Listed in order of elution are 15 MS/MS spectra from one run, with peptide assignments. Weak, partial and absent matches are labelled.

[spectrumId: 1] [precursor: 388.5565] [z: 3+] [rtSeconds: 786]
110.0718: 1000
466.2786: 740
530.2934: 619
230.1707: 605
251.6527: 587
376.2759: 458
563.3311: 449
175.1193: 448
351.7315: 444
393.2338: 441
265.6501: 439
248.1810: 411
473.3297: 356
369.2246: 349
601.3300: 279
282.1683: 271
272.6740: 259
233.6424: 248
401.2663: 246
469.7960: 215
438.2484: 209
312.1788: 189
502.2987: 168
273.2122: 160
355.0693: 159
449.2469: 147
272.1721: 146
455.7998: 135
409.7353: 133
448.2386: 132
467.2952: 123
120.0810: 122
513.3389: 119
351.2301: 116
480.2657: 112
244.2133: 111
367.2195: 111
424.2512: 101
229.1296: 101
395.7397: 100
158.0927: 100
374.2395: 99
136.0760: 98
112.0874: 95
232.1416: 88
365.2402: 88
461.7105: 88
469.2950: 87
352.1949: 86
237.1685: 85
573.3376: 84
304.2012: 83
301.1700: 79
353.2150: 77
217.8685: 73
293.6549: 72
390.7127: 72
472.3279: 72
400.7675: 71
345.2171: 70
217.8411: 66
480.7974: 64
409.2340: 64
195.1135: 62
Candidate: [+229.1629]-YHAPPPPR
Estimated probability: 99%
Could also be: none in contention
Calculated mass: 1162.6450 Da | Error: +2.3 ppm | Intensity explained: 52% | Bonds covered: 7 of 7 | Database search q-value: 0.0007 | Source protein: Large ribosomal subunit protein mL64 (Gadd45gip1, Q5XJW2) | Taxon: Rattus norvegicus
Annotated peaks: 110.0718 Imm-H | 112.0874 Imm-R-NH3 | 136.0760 Imm-Y | 158.0927 y1-NH3 | 175.1193 y1 | 195.1135 internal-PP | 230.1707 tag ion | 233.6424 y4 2+ | 265.6501 b2 2+ | 272.1721 y2 | 282.1683 y5 2+ | 301.1700 b3 2+ | 352.1949 y3-NH3 | 365.2402 a1 | 369.2246 y3 | 393.2338 b1 | 449.2469 y4-NH3 | 466.2786 y4 | 502.2987 a2 | 530.2934 b2 | 563.3311 y5 | 573.3376 a3 | 601.3300 b3

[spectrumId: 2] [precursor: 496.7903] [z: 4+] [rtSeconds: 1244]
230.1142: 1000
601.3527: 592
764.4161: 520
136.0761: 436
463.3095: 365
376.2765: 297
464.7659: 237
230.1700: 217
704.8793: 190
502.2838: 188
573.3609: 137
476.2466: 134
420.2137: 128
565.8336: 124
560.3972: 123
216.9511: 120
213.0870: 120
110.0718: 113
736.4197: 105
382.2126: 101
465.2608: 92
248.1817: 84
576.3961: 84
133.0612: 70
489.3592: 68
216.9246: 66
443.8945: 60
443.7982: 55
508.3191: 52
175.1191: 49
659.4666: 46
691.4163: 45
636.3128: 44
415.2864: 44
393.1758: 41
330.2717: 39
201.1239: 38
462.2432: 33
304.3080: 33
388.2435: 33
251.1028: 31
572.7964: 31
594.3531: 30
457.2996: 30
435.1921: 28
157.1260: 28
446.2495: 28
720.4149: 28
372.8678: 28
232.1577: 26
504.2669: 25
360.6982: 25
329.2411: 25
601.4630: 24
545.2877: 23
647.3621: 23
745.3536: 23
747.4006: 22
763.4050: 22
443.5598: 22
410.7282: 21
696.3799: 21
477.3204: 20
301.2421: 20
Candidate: K[+229.1629]GNK[+229.1629]EDYDLSK[+229.1629]
Estimated probability: 65%
Could also be: [+229.1629]-KGNK[+229.1629]EDYDLSK[+229.1629] [30%]
Source protein: Secretogranin-3 (Scg3, P47868) | Taxon: Rattus norvegicus
Annotated peaks for the leading candidate: 136.0761 Imm-Y | 230.1700 tag ion | 232.1577 y2 2+ | 330.2717 a1 | 376.2765 y1 | 415.2864 b2 | 443.7982 b4 2+ | 463.3095 y2 | 508.3191 b5 2+ | 565.8336 b6 2+ | 576.3961 y3 | 601.3527 internal-NK[+229.1629]E | 647.3621 b7 2+ | 691.4163 y4 | 704.8793 b8 2+

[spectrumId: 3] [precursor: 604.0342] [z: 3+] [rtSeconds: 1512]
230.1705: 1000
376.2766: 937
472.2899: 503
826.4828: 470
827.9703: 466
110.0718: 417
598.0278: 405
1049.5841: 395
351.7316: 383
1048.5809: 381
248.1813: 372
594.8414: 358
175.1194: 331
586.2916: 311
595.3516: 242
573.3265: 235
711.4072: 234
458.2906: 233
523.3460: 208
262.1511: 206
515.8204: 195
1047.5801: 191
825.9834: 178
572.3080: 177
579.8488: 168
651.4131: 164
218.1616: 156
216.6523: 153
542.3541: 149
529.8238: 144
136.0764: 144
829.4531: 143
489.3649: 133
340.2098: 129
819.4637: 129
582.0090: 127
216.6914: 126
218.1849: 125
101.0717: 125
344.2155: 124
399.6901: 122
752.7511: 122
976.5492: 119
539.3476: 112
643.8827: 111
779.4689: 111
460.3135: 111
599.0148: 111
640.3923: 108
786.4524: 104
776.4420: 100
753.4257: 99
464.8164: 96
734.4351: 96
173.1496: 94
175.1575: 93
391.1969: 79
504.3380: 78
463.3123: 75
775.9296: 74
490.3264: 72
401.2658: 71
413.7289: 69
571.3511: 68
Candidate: [+229.1629]-K[+229.1629]DVTQQQFK[+229.1629] at M+1
Estimated probability: 99%
Could also be: none in contention
Calculated mass: 1808.0765 Da | Intensity explained: 29% | Bonds covered: 6 of 8 | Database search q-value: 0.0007 | Source protein: Proteasome activator complex subunit 4 (Psme4, A0A0G2KAX0) | Taxon: Rattus norvegicus
Annotated peaks: 101.0717 Imm-Q | 230.1705 tag ion | 351.7316 b2 2+ | 376.2766 y1 | 401.2658 b3 2+ | 515.8204 b5 2+ | 523.3460 y2 | 579.8488 b6 2+ | 598.0278 prec-NH3 3+ | 643.8827 b7 2+ | 651.4131 y3 | 779.4689 y4

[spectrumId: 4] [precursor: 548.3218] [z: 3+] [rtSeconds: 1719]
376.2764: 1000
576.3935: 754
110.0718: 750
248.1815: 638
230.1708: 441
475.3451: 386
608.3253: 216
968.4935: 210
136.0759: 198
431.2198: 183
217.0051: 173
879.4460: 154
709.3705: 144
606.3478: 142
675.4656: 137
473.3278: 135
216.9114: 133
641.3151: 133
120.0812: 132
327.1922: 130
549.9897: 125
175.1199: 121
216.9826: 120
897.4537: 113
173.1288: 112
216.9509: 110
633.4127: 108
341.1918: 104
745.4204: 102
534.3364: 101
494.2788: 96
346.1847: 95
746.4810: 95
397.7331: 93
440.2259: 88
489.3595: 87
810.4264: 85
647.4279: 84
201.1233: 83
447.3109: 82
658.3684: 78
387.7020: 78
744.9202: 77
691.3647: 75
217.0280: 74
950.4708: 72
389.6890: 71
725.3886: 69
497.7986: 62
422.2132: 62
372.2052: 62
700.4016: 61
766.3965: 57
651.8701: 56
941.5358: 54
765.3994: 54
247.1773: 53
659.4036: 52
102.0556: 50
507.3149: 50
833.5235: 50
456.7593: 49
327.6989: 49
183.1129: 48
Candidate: [+229.1629]-TYNTTSAVTVK[+229.1629]
Estimated probability: 99%
Could also be: none in contention
Calculated mass: 1641.9343 Da | Error: +5.6 ppm | Intensity explained: 43% | Bonds covered: 9 of 10 | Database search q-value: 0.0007
Annotated peaks: 136.0759 Imm-Y | 230.1708 tag ion | 376.2764 y1 | 475.3451 y2 | 494.2788 b2 | 576.3935 y3 | 608.3253 b3 | 675.4656 y4 | 691.3647 b4-H2O | 709.3705 b4 | 810.4264 b5 | 833.5235 y6 | 879.4460 b6-H2O | 897.4537 b6 | 950.4708 b7-H2O | 968.4935 b7

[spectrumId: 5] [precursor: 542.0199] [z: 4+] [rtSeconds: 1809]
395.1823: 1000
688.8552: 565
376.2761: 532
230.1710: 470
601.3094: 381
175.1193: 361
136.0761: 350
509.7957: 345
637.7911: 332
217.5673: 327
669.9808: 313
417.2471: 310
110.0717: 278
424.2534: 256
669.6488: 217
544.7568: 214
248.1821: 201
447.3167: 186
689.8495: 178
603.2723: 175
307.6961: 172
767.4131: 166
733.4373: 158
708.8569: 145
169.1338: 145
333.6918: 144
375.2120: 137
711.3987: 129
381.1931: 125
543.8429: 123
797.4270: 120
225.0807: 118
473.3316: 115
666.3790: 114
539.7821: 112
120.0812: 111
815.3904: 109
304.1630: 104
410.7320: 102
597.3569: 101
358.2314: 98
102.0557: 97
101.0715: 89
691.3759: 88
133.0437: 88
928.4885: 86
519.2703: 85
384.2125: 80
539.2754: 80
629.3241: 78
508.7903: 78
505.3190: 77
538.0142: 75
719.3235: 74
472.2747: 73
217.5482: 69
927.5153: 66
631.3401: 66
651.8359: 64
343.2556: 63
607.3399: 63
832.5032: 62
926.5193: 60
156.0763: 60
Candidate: [+229.1629]-LRDNYGELADC[+57.0215]C[+57.0215]AK[+229.1629] with a sodium ion in place of a proton (+21.982 Da) (unlocalised)
Estimated probability: 90%
Could also be: none in contention
Source protein: Albumin (Alb, P02770) | Taxon: Rattus norvegicus
Annotated peaks: 102.0557 Imm-E | 133.0437 Imm-C(cam) | 136.0761 Imm-Y | 230.1710 tag ion | 307.6961 b3 2+ | 343.2556 b1 | 376.2761 y1 | 447.3167 y2 | 539.2754 b7 2+ | 544.7568 y7 2+ | 597.3569 b3-NH3 | 607.3399 y3 | 631.3401 b9 2+ | 637.7911 y9 2+ | 711.3987 b4-NH3 | 719.3235 y10 2+

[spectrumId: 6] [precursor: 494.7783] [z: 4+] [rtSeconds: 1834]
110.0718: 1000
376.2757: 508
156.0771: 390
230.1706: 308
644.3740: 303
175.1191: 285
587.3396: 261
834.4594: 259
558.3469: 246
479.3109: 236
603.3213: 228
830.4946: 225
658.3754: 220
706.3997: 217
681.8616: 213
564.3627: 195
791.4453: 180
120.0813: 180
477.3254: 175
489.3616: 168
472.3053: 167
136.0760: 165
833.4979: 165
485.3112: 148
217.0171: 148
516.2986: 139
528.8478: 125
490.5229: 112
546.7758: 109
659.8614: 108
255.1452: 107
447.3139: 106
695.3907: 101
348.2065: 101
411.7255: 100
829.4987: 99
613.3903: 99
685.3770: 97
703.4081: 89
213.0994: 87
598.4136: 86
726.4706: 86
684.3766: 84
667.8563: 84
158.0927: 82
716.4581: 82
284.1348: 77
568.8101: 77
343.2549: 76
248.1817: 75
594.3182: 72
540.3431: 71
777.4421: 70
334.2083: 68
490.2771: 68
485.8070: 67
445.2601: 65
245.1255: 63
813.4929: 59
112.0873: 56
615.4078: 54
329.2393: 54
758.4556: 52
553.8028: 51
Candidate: [+229.1629]-ASGAAAIITEPEHTK[+229.1629] with a sodium ion in place of a proton (+21.982 Da) (unlocalised)
Estimated probability: 90%
Could also be: none in contention
Source protein: Protein RCC2 (Rcc2, F1LVV4) | Taxon: Rattus norvegicus
Annotated peaks: 110.0718 Imm-H | 230.1706 tag ion | 376.2757 y1 | 445.2601 b3 | 477.3254 y2 | 490.2771 prec-H2O 4+ | 490.5229 prec-NH3 4+ | 516.2986 b4 | 546.7758 y7 2+ | 587.3396 b5 | 594.3182 y8-H2O 2+ | 603.3213 y8 2+ | 658.3754 b6 | 659.8614 y9 2+ | 695.3907 y10 2+

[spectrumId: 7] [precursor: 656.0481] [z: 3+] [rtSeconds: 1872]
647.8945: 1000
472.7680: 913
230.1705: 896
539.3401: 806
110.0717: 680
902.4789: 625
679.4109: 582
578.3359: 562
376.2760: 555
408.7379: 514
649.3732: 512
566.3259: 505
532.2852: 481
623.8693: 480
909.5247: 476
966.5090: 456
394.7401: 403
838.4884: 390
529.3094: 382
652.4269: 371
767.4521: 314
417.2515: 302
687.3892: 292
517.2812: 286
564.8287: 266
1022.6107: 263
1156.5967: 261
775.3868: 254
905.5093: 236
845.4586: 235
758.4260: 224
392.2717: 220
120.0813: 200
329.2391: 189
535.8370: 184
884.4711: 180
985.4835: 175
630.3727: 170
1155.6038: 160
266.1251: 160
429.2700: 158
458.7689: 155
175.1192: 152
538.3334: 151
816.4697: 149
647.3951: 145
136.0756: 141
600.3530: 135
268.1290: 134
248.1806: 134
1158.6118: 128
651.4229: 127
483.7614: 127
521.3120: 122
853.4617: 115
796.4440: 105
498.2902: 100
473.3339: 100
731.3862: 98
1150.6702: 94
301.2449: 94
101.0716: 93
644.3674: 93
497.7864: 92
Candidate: [+229.1629]-AQHLHQLAADLYK[+229.1629]
Estimated probability: 75%
Could also be: anything else [25%]
Annotated peaks: 101.0716 Imm-Q | 110.0717 Imm-H | 136.0756 Imm-Y | 230.1705 tag ion | 266.1251 internal-QH | 376.2760 y1 | 408.7379 b5 2+ | 429.2700 b2 | 472.7680 b6 2+ | 529.3094 b7 2+ | 538.3334 a3 | 539.3401 y2 | 564.8287 b8 2+ | 566.3259 b3 | 600.3530 b9 2+ | 644.3674 y9 2+ | 652.4269 y3 | 679.4109 b4 | 767.4521 y4 | 816.4697 b5 | 838.4884 y5 | 909.5247 y6 | 1022.6107 y7 | 1150.6702 y8

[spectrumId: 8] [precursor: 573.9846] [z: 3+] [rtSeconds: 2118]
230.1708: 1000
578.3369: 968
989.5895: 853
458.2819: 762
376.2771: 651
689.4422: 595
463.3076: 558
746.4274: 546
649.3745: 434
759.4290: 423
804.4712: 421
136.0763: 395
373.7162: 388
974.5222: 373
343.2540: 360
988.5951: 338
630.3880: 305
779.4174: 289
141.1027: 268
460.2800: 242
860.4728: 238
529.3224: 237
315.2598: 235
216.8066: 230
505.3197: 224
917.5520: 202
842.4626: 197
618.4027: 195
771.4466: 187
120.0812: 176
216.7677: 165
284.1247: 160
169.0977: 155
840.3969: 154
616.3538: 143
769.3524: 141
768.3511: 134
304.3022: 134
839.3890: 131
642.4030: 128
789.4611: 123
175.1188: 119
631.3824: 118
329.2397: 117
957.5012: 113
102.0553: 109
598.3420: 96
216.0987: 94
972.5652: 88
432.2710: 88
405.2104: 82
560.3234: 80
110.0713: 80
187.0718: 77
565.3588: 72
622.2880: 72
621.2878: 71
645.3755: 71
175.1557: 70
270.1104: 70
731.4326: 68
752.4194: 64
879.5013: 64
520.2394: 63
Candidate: [+229.1629]-VMLGETNPADSK[+229.1629]
Estimated probability: 99%
Could also be: none in contention
Calculated mass: 1718.9279 Da | Error: +2.4 ppm | Intensity explained: 44% | Bonds covered: 10 of 11 | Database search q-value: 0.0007
Annotated peaks: 102.0553 Imm-E | 230.1708 tag ion | 284.1247 internal-PAD | 329.2397 b1 | 373.7162 y5 2+ | 376.2771 y1 | 460.2800 b2 | 463.3076 y2 | 560.3234 y3-H2O | 578.3369 y3 | 630.3880 b4 | 649.3745 y4 | 731.4326 a5 | 746.4274 y5 | 759.4290 b5 | 842.4626 b6-H2O | 860.4728 b6 | 957.5012 b7-NH3 | 974.5222 b7

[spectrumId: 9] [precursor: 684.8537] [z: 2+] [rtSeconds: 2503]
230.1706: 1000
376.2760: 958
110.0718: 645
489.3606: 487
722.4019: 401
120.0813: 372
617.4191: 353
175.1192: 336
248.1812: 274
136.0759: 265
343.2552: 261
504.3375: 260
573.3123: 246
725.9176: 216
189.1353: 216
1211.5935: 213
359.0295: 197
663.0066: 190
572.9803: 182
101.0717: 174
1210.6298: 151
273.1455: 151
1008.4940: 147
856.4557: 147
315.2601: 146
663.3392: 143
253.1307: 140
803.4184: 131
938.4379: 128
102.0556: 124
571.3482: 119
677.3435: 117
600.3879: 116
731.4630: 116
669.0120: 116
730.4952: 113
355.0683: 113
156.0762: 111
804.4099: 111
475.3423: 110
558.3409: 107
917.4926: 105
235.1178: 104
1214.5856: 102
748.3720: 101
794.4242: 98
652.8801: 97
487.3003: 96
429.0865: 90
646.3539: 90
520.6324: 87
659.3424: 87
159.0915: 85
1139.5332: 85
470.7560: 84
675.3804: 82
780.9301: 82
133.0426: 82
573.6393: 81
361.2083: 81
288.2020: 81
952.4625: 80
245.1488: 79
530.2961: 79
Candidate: [+229.1629]-MGAGMGFGLE[+14.0157]R
Estimated probability: 25%
Could also be: [+229.1629]-MGAGMGFGLER[+14.0157] [5%]; anything else [70%]
Annotated peaks for the leading candidate: 120.0813 Imm-F | 175.1192 y1 | 230.1706 tag ion | 361.2083 b1 | 677.3435 b5 | 938.4379 b8 | 1008.4940 y10

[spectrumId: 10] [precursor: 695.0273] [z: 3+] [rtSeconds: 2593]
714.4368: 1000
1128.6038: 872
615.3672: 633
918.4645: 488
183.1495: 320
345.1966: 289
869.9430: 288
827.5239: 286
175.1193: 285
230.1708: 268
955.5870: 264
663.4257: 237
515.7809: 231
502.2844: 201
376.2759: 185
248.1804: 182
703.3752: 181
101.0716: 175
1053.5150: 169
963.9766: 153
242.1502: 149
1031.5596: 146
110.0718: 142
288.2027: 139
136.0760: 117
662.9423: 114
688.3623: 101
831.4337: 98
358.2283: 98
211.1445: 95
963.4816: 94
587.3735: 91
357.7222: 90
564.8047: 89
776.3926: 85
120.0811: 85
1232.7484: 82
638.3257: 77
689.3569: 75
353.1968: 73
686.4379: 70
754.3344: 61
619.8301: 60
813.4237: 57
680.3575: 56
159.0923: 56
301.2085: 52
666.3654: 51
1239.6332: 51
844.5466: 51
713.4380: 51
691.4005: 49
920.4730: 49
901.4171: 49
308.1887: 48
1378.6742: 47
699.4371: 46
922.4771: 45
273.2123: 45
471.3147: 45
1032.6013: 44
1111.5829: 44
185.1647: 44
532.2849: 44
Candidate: [+229.1629]-N[+0.9840]GFRPLDMNLYTQQR
Estimated probability: 99%
Could also be: none in contention
Calculated mass: 2082.0519 Da | Error: +3.9 ppm | Intensity explained: 25% | Bonds covered: 7 of 14 | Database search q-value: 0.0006 | Source protein: La ribonucleoprotein 4B (Larp4b, A0A8I6AUI4) | Taxon: Rattus norvegicus
Annotated peaks: 101.0716 Imm-Q | 120.0811 Imm-F | 136.0760 Imm-Y | 175.1193 y1 | 230.1708 tag ion | 345.1966 b1 | 353.1968 b4 2+ | 515.7809 b7 2+ | 532.2849 y4 | 638.3257 b9 2+ | 688.3623 b4-NH3 | 689.3569 prec-NH3 3+ | 776.3926 b11 2+ | 869.9430 y14 2+ | 922.4771 y7 | 1053.5150 y8 | 1378.6742 y11

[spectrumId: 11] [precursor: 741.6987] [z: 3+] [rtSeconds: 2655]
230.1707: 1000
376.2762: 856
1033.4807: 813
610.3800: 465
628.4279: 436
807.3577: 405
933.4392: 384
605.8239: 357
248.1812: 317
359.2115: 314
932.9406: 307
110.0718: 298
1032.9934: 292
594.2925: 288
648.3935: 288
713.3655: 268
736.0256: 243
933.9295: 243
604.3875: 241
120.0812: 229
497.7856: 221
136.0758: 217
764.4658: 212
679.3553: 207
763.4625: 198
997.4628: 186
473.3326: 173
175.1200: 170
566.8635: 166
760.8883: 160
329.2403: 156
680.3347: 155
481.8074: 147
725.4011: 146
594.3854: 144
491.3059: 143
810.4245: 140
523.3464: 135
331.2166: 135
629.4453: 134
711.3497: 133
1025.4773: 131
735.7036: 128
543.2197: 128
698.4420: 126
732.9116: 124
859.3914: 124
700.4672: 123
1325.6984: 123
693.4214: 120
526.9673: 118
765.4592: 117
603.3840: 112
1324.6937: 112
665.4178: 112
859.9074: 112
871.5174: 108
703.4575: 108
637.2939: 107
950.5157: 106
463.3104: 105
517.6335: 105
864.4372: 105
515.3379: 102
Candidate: not identified

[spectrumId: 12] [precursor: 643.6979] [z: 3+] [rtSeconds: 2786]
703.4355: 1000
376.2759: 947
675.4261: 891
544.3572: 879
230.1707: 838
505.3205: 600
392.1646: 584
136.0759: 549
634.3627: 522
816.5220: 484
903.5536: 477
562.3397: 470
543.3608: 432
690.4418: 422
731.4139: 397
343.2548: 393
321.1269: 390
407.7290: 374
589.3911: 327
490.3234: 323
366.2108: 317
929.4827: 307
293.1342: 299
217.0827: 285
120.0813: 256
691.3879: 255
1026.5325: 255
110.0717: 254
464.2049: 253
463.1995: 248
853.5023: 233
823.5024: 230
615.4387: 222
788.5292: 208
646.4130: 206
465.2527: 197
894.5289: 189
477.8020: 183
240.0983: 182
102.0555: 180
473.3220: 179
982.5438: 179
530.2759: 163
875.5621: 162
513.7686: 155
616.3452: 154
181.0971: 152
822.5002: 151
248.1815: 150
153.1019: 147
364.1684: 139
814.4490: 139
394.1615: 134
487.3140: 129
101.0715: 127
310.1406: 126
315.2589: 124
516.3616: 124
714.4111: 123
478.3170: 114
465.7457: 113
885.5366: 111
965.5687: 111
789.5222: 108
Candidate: [+229.1629]-IFVGGLSPDT[-18.0106]PEEK[+229.1629]
Estimated probability: 85%
Could also be: anything else [15%]
Calculated mass: 1928.0661 Da | Error: +3.0 ppm | Intensity explained: 50% | Bonds covered: 13 of 13 | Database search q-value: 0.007
Annotated peaks: 102.0555 Imm-E | 120.0813 Imm-F | 153.1019 internal-T[-18.0106]P-CO | 181.0971 internal-T[-18.0106]P | 230.1707 tag ion | 310.1406 internal-T[-18.0106]PE | 315.2589 a1 | 343.2548 b1 | 366.2108 y4 2+ | 376.2759 y1 | 407.7290 y5 2+ | 490.3234 b2 | 505.3205 y2 | 513.7686 y7 2+ | 589.3911 b3 | 616.3452 y3-H2O | 634.3627 y3 | 646.4130 b4 | 703.4355 b5 | 731.4139 y4 | 788.5292 a6 | 814.4490 y5 | 816.5220 b6 | 875.5621 a7 | 885.5366 b7-H2O | 903.5536 b7 | 929.4827 y6 | 1026.5325 y7

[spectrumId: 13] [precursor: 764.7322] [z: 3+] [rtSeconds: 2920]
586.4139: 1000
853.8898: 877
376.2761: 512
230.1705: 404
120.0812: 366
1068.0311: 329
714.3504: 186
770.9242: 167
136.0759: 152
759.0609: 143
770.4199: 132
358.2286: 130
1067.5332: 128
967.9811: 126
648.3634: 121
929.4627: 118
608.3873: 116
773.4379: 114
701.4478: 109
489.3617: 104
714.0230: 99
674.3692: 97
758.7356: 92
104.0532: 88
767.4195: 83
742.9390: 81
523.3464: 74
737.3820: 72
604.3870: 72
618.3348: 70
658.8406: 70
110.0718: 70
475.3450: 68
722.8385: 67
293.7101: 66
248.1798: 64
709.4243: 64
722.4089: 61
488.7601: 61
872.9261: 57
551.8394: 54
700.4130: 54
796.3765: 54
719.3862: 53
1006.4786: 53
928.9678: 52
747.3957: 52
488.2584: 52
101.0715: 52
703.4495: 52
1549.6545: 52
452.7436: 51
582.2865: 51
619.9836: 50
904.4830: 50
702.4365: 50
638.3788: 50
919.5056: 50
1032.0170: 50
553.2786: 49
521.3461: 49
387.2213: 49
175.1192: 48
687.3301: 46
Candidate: [+229.1629]-QSTQVMAASMSAFDPLK[+229.1629] with a sodium ion in place of a proton (+21.982 Da); the site is not settled
Estimated probability: 40%
Could also be: anything else [60%]
Annotated peaks: 101.0715 Imm-Q | 104.0532 Imm-M | 120.0812 Imm-F | 230.1705 tag ion | 293.7101 y3 2+ | 358.2286 b1 | 376.2761 y1 | 489.3617 y2 | 586.4139 y3 | 674.3692 b4 | 758.7356 prec-H2O 3+ | 759.0609 prec-NH3 3+ | 773.4379 b5 | 904.4830 b6 | 967.9811 y16 2+

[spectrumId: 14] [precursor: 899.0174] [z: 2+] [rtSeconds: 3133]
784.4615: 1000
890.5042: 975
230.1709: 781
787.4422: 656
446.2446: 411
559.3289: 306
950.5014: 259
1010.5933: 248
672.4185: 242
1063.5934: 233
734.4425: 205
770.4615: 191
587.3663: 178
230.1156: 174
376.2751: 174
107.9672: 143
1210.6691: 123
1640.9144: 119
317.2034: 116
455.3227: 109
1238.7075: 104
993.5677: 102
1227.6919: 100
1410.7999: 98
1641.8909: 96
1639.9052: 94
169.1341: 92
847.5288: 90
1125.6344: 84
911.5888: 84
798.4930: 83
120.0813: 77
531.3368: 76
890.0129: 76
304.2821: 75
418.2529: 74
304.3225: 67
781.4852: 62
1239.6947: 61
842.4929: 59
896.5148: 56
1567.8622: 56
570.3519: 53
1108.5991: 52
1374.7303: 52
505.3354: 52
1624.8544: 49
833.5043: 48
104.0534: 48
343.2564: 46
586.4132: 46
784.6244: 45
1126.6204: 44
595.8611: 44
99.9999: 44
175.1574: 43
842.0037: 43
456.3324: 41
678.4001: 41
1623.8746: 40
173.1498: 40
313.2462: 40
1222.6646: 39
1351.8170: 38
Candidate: [+229.1629]-SEILDYLFK[+229.1629]PN
Estimated probability: 99%
Could also be: none in contention
Calculated mass: 1796.0126 Da | Error: +4.3 ppm | Intensity explained: 74% | Bonds covered: 9 of 10 | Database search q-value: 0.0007 | Source protein: Galactocerebrosidase (Galc, G3V6H1) | Taxon: Rattus norvegicus
Annotated peaks: 120.0813 Imm-F | 230.1156 y2 | 230.1709 tag ion | 317.2034 b1 | 418.2529 a2 | 446.2446 b2 | 455.3227 internal-K[+229.1629]P | 505.3354 internal-FK[+229.1629] | 531.3368 a3 | 559.3289 b3 | 570.3519 y3-NH3 | 587.3663 y3 | 672.4185 b4 | 734.4425 y4 | 781.4852 internal-YLFK[+229.1629] | 784.4615 b9 2+ | 787.4422 b5 | 847.5288 y5 | 890.0129 prec-H2O 2+ | 890.5042 prec-NH3 2+ | 950.5014 b6 | 993.5677 y6-NH3 | 1010.5933 y6 | 1063.5934 b7 | 1108.5991 y7-NH3 | 1125.6344 y7 | 1210.6691 b8 | 1238.7075 y8

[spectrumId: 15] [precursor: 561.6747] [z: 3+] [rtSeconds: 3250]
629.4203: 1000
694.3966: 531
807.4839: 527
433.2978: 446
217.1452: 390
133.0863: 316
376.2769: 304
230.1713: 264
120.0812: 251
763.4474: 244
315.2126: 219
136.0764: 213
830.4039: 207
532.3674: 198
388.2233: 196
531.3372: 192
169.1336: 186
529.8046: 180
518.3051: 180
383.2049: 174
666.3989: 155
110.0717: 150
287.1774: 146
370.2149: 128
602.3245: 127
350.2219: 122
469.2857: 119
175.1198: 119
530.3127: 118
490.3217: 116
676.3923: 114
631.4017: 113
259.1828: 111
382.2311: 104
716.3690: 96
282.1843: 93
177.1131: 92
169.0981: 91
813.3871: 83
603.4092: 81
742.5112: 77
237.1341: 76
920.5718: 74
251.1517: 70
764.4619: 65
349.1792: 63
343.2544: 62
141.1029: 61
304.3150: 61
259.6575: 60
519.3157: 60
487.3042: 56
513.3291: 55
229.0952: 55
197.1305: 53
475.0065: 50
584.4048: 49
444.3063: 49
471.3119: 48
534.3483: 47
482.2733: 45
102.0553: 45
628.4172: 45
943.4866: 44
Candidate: [+229.1629]-TLSYLLPAIVHIN
Estimated probability: 99%
Could also be: none in contention
Calculated mass: 1681.9970 Da | Error: +3.1 ppm | Intensity explained: 31% | Bonds covered: 8 of 12 | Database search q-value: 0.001 | Source protein: Probable ATP-dependent RNA helicase DDX5 (Ddx5, A0A8I6G4Y3) | Taxon: Rattus norvegicus
Annotated peaks: 110.0717 Imm-H | 136.0764 Imm-Y | 230.1713 tag ion | 282.1843 internal-LPA | 350.2219 internal-IVH | 382.2311 y7 2+ | 383.2049 y3 | 444.3063 b2 | 482.2733 y4 | 513.3291 b3-H2O | 531.3372 b3 | 666.3989 y6 | 676.3923 b4-H2O | 694.3966 b4 | 763.4474 y7 | 807.4839 b5 | 920.5718 b6

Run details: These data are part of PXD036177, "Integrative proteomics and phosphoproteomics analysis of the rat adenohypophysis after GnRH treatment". Organism of origin: Rattus norvegicus. Adenohypophysis lysed in 8 M urea, reduced, alkylated, trypsin digested, TMT labelled, high-pH reverse-phase fractionated, IMAC phosphopeptide enrichment; EASY-nLC 1200 nanoLC coupled to Q Exactive HF-X, DDA, MaxQuant. Sample details: material: adenohypophysis; multiplexed conditions: negative control and GnRH (gonadorelin) treated. Proteins were proteolysed with trypsin. Precursors were fragmented using HCD.